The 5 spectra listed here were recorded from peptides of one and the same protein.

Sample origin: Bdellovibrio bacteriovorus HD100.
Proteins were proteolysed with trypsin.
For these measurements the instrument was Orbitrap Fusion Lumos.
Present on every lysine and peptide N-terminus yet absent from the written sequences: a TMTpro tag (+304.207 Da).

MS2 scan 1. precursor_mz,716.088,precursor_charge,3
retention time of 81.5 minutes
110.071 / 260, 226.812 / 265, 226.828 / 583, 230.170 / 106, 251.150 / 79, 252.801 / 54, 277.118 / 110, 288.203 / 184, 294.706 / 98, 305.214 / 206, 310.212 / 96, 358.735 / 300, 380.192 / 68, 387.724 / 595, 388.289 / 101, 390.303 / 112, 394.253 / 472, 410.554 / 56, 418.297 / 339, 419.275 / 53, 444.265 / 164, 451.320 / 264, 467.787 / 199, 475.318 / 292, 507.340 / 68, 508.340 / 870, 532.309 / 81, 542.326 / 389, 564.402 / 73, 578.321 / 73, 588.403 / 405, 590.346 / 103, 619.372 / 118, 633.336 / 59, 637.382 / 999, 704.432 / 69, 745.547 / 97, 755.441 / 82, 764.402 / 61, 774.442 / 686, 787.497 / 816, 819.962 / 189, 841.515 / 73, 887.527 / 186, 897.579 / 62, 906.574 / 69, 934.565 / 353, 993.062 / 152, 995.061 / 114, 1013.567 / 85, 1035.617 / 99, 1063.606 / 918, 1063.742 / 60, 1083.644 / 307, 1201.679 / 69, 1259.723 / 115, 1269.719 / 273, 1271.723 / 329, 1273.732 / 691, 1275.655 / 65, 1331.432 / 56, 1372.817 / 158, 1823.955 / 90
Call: LGIQAFEPVLHEGK
Posterior probability: 99%
Runners-up: none close
Fragment ions: 637.382 -> y3+, 1063.606 -> b7+, 508.340 -> y2+, 787.497 -> b5+, 774.442 -> y4+, 387.724 -> y4++, 588.403 -> b3+, 542.326 -> y7++, 934.565 -> b6+, 418.297 -> b1+, 1083.644 -> y7+, 475.318 -> b2+, 451.320 -> y1+, 110.071 -> immonium H, 305.214 -> intact tag, 819.962 -> b12++, 887.527 -> y5+, 444.265 -> y5++, 1372.817 -> b10+, 619.372 -> y3-H2O+, 1259.723 -> b9+, 390.303 -> a1+, 277.118 -> int FE, 1035.617 -> a7+, 310.212 -> int PVL, 755.441 -> b11++, 251.150 -> int LH, 906.574 -> a6+, 380.192 -> int LHE, 633.336 -> int PVLHEG

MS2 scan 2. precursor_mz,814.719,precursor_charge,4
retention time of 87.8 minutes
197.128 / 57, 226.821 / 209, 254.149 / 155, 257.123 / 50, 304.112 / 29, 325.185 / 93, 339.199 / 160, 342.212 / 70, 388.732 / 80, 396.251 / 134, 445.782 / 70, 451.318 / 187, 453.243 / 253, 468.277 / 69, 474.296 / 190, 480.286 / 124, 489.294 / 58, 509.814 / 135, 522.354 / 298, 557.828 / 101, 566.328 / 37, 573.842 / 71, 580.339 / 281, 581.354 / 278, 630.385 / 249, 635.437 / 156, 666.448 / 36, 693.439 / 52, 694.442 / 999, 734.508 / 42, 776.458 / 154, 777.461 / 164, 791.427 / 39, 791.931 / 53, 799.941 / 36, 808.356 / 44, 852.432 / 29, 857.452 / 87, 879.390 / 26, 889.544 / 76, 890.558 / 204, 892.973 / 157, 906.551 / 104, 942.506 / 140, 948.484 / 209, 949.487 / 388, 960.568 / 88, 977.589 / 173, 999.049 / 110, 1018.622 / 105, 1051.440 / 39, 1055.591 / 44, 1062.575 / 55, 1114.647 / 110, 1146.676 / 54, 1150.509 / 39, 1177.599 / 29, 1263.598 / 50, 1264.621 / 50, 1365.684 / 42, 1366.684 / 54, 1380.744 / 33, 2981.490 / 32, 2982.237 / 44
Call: YLIPVGAQLLVADQQEVHAGDVIAK
Posterior probability: 99%
Runners-up: none close
Fragment ions: 694.442 -> b3+, 522.354 -> y2+, 581.354 -> b2+, 453.243 -> int PVGAQ, 890.558 -> b5+, 451.318 -> y1+, 977.589 -> y7+, 892.973 -> y14++, 635.437 -> y3+, 254.149 -> int PVG, 942.506 -> y15++, 1114.647 -> y8+, 999.049 -> y16++, 1018.622 -> b7+, 906.551 -> y6+, 557.828 -> y8++, 325.185 -> int PVGA, 960.568 -> y7-NH3+, 857.452 -> y13++, 468.277 -> b1+, 489.294 -> y7++, 197.128 -> int PV, 1146.676 -> b8+, 791.931 -> y12-NH3++ isotope, 257.123 -> int QQ, 1055.591 -> y17++, 734.508 -> y4+, 791.427 -> y12-NH3++, 566.328 -> int PVGAQL, 666.448 -> a3+, 799.941 -> y12++
Probably co-isolated: AGFPVLSVTSDLPGSTGVAGFR [z=3] - 580.339 -> b3+, 776.458 -> b5+, 889.544 -> b6+, 948.484 -> y10+

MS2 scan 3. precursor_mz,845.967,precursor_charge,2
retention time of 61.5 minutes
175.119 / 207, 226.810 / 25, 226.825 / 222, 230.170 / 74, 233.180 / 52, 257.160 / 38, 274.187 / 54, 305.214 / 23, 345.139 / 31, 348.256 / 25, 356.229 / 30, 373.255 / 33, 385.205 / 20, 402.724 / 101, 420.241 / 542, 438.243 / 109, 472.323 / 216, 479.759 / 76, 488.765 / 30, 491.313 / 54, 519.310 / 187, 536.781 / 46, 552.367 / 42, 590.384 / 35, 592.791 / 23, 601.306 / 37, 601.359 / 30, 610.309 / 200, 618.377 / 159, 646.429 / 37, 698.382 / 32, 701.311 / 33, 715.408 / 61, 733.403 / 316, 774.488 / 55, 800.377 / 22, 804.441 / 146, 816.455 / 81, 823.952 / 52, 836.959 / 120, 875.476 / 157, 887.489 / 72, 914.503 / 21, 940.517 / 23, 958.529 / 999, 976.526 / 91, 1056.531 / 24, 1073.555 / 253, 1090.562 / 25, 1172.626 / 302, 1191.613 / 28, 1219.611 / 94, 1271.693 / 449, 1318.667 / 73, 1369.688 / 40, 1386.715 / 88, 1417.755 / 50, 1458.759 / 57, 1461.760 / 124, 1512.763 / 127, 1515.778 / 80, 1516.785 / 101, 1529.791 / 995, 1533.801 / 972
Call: DVVDAATNEVVVR
Posterior probability: 99%
Runners-up: none close
Fragment ions: 958.529 -> y9+, 420.241 -> b1+, 1271.693 -> y12+, 733.403 -> b4+, 1172.626 -> y11+, 1073.555 -> y10+, 472.323 -> y4+, 175.119 -> y1+, 519.310 -> b2+, 618.377 -> b3+, 875.476 -> b6+, 804.441 -> b5+, 836.959 -> prec-H2O++, 1219.611 -> b9+, 976.526 -> b7+, 816.455 -> y7+, 1318.667 -> b10+, 887.489 -> y8+, 715.408 -> y6+, 274.187 -> y2+, 491.313 -> a2+, 1417.755 -> b11+, 257.160 -> y2-NH3+, 590.384 -> a3+, 373.255 -> y3+, 698.382 -> y6-NH3+, 345.139 -> int TNE, 601.359 -> y5+, 356.229 -> y3-NH3+, 1191.613 -> a9+, 1090.562 -> b8+, 1056.531 -> y10-NH3+, 940.517 -> y9-H2O+, 305.214 -> intact tag, 385.205 -> int VVDA

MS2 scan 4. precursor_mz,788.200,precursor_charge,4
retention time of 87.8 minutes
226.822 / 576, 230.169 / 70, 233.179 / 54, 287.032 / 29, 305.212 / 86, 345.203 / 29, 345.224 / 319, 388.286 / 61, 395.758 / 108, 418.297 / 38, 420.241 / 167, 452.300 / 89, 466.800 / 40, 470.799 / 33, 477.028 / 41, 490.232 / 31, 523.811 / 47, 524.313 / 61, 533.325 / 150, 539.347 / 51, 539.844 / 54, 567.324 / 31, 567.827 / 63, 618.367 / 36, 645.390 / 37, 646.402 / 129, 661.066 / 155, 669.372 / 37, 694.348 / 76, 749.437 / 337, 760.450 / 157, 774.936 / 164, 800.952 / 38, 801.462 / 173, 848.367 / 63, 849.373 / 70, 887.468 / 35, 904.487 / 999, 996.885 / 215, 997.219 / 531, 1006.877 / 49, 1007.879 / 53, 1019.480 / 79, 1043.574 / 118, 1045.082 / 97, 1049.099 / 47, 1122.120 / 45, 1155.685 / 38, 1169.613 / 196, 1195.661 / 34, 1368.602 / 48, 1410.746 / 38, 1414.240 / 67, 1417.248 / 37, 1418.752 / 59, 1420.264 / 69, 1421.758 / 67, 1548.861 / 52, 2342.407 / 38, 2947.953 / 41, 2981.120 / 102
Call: DLLNFFDKPKDPLSFDAVR
Posterior probability: 99%
Runners-up: none close
Fragment ions: 904.487 -> y8+, 749.437 -> b11+++, 345.224 -> y3+, 1169.613 -> b7+, 801.462 -> b8++, 420.241 -> b1+, 774.936 -> y11++, 760.450 -> b4+, 661.066 -> y12+++, 533.325 -> b2+, 646.402 -> b3+, 305.212 -> intact tag, 694.348 -> y6+, 1548.861 -> y11+, 645.390 -> int DKP, 887.468 -> y8-NH3+, 1195.661 -> y15++

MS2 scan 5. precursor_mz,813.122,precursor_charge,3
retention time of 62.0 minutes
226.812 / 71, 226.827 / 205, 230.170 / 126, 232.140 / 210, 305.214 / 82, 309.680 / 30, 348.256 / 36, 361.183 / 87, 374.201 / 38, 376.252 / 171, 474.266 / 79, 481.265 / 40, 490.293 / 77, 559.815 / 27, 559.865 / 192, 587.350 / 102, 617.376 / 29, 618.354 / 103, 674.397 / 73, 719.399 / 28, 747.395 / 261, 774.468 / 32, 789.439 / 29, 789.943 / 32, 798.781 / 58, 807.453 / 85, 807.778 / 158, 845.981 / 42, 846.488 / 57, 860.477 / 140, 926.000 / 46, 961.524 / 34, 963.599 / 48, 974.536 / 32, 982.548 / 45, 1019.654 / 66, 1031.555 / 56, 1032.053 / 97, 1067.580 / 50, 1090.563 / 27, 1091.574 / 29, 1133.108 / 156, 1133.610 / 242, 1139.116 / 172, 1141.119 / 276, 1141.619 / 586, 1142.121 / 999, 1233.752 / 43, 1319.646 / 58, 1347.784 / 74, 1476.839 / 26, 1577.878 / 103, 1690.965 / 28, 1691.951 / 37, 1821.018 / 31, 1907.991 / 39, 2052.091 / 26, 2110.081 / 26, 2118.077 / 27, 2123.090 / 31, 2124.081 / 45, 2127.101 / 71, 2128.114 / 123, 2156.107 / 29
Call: ANQEITENDVKIIEGR
Posterior probability: 99%
Runners-up: none close
Fragment ions: 747.395 -> b4+, 232.140 -> y2+, 559.865 -> y7++, 376.252 -> b1+, 860.477 -> b5+, 1577.878 -> y11+, 618.354 -> b3+, 587.350 -> y5+, 1032.053 -> y15++ isotope, 361.183 -> y3+, 807.453 -> prec-NH3+++, 305.214 -> intact tag, 474.266 -> y4+, 490.293 -> b2+, 1347.784 -> y9+, 674.397 -> y9++, 1019.654 -> y6+, 1319.646 -> b9+, 846.488 -> y12++ isotope, 1031.555 -> y15++, 926.000 -> b11++, 982.548 -> b12++, 1233.752 -> y8+, 845.981 -> y12++, 348.256 -> a1+, 961.524 -> b6+, 974.536 -> y14++, 789.943 -> y11++ isotope, 617.376 -> y8++, 789.439 -> y11++, 1091.574 -> b7+ isotope, 1690.965 -> y12+, 719.399 -> a4+, 1090.563 -> b7+, 1476.839 -> y10+

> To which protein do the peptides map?
DNA-directed RNA polymerase subunit beta' (rpoC, Q6MJ10).

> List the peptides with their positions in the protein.
DLLNFFDKPKDPLSFDAVR (3-21), LGIQAFEPVLHEGK (432-445), DVVDAATNEVVVR (833-845), ANQEITENDVKIIEGR (846-861), YLIPVGAQLLVADQQEVHAGDVIAK (1080-1104).

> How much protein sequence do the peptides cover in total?
In residues: 87 of 1375, or 6%.